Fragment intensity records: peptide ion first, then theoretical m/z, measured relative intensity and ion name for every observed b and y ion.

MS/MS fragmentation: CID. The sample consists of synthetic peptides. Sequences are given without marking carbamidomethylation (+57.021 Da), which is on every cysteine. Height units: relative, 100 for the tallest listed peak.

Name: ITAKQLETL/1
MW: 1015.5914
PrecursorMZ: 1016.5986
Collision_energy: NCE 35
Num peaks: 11
362.192 1 y3
414.271 8 b4
475.276 1 y4
542.330 30 b5
603.335 6 y5
655.414 43 b6
731.430 19 y6
784.456 100 b7
802.467 19 y7
885.504 83 b8
903.515 9 y8

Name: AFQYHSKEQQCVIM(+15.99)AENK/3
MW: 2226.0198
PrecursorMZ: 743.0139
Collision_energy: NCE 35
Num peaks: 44
219.113 2 b2
231.121 1 y4 2+
261.156 11 y2
324.150 1 b5 2+
347.171 9 b3
361.181 1 y6 2+
367.666 1 b6 2+
390.198 2 y3
410.715 1 y7 2+
431.714 1 b7 2+
461.235 10 y4
490.731 3 y8 2+
496.235 2 b8 2+
510.235 6 b4
554.760 3 y9 2+
560.265 7 b9 2+
608.271 16 y5
618.789 3 y10 2+
624.294 10 b10 2+
647.294 14 b5
683.310 2 y11 2+
704.309 15 b11 2+
721.355 100 y6
734.326 29 b6
747.358 1 y12 2+
753.843 9 b12 2+
790.874 44 y13 2+
820.423 19 y7
859.403 65 y14 2+
862.421 6 b7
883.903 6 b14 2+
980.454 23 y8
983.943 34 b16 2+
991.463 6 b8
1108.513 7 y9
1119.522 5 b9
1236.571 1 y10
1247.580 4 b10
1365.614 1 y11
1407.611 1 b11
1493.709 1 y12
1506.679 1 b12
1580.741 1 y13
1619.763 2 b13

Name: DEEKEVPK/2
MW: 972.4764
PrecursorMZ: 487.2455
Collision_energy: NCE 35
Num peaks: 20
147.113 9 y1
236.642 1 y4 2+
244.166 70 y2
245.077 35 b2
300.689 4 y5 2+
316.132 3 b5 2+
343.234 28 y3
365.211 40 y6 2+
365.666 40 b6 2+
374.119 17 b3
414.193 8 b7 2+
429.732 42 y7 2+
472.277 81 y4
502.214 13 b4
600.372 42 y5
631.257 25 b5
729.414 61 y6
730.325 100 b6
827.378 17 b7
858.457 1 y7

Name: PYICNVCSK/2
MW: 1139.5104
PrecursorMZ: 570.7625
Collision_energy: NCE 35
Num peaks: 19
234.145 8 y2
247.126 4 y4 2+
261.123 53 b2
304.147 2 y5 2+
374.207 14 b3
384.162 2 y6 2+
394.175 18 y3
440.704 5 y7 2+
493.244 23 y4
522.236 14 y8 2+
534.238 51 b4
607.287 19 y5
648.281 6 b5
747.349 10 b6
767.317 71 y6
880.402 100 y7
907.380 4 b7
994.412 12 b8
1043.465 18 y8

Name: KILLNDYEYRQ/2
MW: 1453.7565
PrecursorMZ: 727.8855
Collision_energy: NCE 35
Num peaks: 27
242.186 6 b2
303.178 11 y2
349.216 1 b6 2+
355.270 10 b3
379.677 1 y5 2+
437.190 1 y6 2+
466.241 74 y3
468.354 22 b4
494.212 1 y7 2+
495.269 1 b8 2+
550.754 2 y8 2+
582.397 56 b5
595.283 19 y4
607.296 3 y9 2+
654.851 49 b10 2+
663.838 10 y10 2+
697.424 57 b6
758.347 74 y5
860.488 5 b7
873.374 39 y6
987.417 93 y7
989.530 55 b8
1100.501 63 y8
1152.594 6 b9
1213.585 100 y9
1308.695 8 b10
1326.669 29 y10

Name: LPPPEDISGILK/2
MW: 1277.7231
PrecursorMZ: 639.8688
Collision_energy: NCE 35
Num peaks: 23
211.144 7 b2
260.197 1 y2
308.197 2 b3
373.226 1 y7 2+
373.281 1 y3
430.302 1 y4
486.274 2 y9 2+
517.334 1 y5
534.292 1 b5
534.800 100 y10 2+
583.327 68 y11 2+
630.419 5 y6
649.319 2 b6
745.445 1 y7
762.403 1 b7
849.435 1 b8
874.488 1 y8
906.457 1 b9
971.541 11 y9
1019.541 2 b10
1068.594 79 y10
1132.625 2 b11
1165.646 1 y11

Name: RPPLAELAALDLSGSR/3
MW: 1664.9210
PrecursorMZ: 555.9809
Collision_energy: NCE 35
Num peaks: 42
175.119 1 y1
176.111 1 b3 2+
254.161 1 b2
260.148 1 y5 2+
262.151 3 y2
268.171 1 b5 2+
317.661 1 y6 2+
319.172 33 y3
332.692 1 b6 2+
374.203 2 y7 2+
389.235 3 b7 2+
406.204 17 y4
409.722 1 y8 2+
424.753 8 b8 2+
445.241 1 y9 2+
460.272 18 b9 2+
464.298 1 b4
501.783 2 y10 2+
516.814 24 b10 2+
519.289 8 y5
535.335 1 b5
566.304 1 y11 2+
574.327 21 b11 2+
601.822 1 y12 2+
630.869 40 b12 2+
634.315 19 y6
658.364 1 y13 2+
664.378 1 b6
674.385 100 b13 2+
702.896 10 b14 2+
706.891 1 y14 2+
746.412 6 b15 2+
747.400 9 y7
755.417 1 y15 2+
777.462 2 b7
818.437 4 y8
848.499 2 b8
889.474 1 y9
919.536 5 b9
1032.620 1 b10
1147.647 1 b11
1260.731 1 b12

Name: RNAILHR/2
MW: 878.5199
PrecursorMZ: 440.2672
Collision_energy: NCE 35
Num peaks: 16
175.119 69 y1
228.140 3 b4 2+
269.677 5 y4 2+
271.151 2 b2
305.195 5 y5 2+
312.178 12 y2
342.188 8 b3
353.211 17 b6 2+
362.217 100 y6 2+
425.262 23 y3
455.272 7 b4
538.346 14 y4
568.357 33 b5
609.383 19 y5
705.415 88 b6
723.426 33 y6

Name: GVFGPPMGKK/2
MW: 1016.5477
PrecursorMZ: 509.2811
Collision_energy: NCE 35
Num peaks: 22
147.113 1 y1
157.097 2 b2
275.208 1 y2
280.665 1 y5 2+
304.166 3 b3
329.191 8 y6 2+
332.229 2 y3
357.702 5 y7 2+
361.187 7 b4
431.236 100 y8 2+
436.228 1 b9 2+
458.240 1 b5
463.270 1 y4
480.770 2 y9 2+
555.293 1 b6
560.323 2 y5
657.375 29 y6
686.333 2 b7
714.397 31 y7
743.354 1 b8
861.465 18 y8
871.449 5 b9

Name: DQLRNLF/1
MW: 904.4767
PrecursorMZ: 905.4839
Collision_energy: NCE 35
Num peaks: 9
279.170 1 y2
357.177 1 b3
393.213 1 y3
513.278 5 b4
549.314 2 y4
627.321 6 b5
662.398 3 y5
740.405 8 b6
790.457 100 y6

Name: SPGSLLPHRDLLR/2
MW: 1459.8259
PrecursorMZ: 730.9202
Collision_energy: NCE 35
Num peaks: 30
242.114 8 b3
288.203 3 y2
329.146 6 b4
395.216 8 b8 2+
401.287 83 y3
405.241 2 y6 2+
442.230 9 b5
473.267 6 b9 2+
510.309 9 y8 2+
516.314 16 y4
530.780 10 b10 2+
555.314 17 b6
566.851 15 y9 2+
587.322 9 b11 2+
610.367 12 y10 2+
638.878 58 y11 2+
643.864 23 b12 2+
652.366 7 b7
672.415 12 y5
687.404 41 y12 2+
789.425 5 b8
906.527 18 y7
945.526 9 b9
1019.611 3 y8
1060.553 100 b10
1132.695 1 y9
1173.637 6 b11
1276.748 1 y11
1286.722 33 b12
1373.801 1 y12

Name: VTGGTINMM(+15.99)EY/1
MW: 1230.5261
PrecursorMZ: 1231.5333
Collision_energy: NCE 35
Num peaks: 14
416.214 2 b5
458.159 28 y3
529.298 8 b6
589.200 19 y4
643.341 24 b7
703.243 78 y5
774.381 38 b8
816.327 29 y6
917.374 10 y7
921.417 31 b9
974.396 14 y8
1031.417 100 y9
1050.459 86 b10
1132.465 20 y10